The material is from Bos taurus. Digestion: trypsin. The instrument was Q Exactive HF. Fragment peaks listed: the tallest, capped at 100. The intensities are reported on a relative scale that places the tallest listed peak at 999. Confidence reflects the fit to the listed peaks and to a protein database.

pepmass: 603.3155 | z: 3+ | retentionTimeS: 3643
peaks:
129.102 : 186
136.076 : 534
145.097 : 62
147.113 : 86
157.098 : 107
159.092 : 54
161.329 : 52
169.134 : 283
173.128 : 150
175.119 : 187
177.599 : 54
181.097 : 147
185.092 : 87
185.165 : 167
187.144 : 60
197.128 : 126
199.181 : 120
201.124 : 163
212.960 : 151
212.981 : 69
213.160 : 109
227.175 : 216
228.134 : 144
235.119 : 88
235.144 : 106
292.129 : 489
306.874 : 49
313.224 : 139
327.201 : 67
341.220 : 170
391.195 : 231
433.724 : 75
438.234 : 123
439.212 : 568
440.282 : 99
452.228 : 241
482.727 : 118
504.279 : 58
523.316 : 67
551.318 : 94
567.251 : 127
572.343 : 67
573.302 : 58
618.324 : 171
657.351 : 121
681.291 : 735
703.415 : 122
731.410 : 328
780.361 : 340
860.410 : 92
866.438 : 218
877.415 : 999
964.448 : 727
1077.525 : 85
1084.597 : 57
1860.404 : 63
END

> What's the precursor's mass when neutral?
1806.925 Da, which is the difference m/z − 1.00728 multiplied by 3.

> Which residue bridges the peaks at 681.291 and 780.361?
Gap: 99.070 | Match: valine (V) | Residue mass: 99.068

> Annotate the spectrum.
mz,ion
175.12,y1 +R
452.23,y3 +NY
567.25,y4 +D
681.29,y5 +N
780.36,y6 +V
877.42,y7 +P
439.21,y7 2+
964.45,y8 +S
482.73,y8 2+
1077.53,y9 +I
292.13,b2 +YQ
391.20,b3 +V
504.28,b4 +I
618.32,b6 +GG
731.41,b7 +I
703.42,a7
157.10,internal-SP-CO
169.13,internal-PV-CO
173.13,internal-IS-CO
185.09,internal-SP
185.17,internal-VI-CO
197.13,internal-PV
199.18,internal-II-CO
201.12,internal-IS
213.16,internal-VI
227.18,internal-II
228.13,internal-QV
327.20,internal-VIGG
341.22,internal-QVI
136.08,immonium Y

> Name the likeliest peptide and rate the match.
YQVIGGIISPVNDNYR, confident, 99%

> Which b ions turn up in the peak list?
b2, b3, b4, b6 and b7.

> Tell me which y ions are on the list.
y1, y3, y4, y5, y6, y7, y8 and y9.

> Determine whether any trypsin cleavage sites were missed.
No site was missed.

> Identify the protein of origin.
Nicotinamide-nucleotide adenylyltransferase (A0A3Q1MVV1), residues 39 to 54; it is shared, with other genes numbering 6.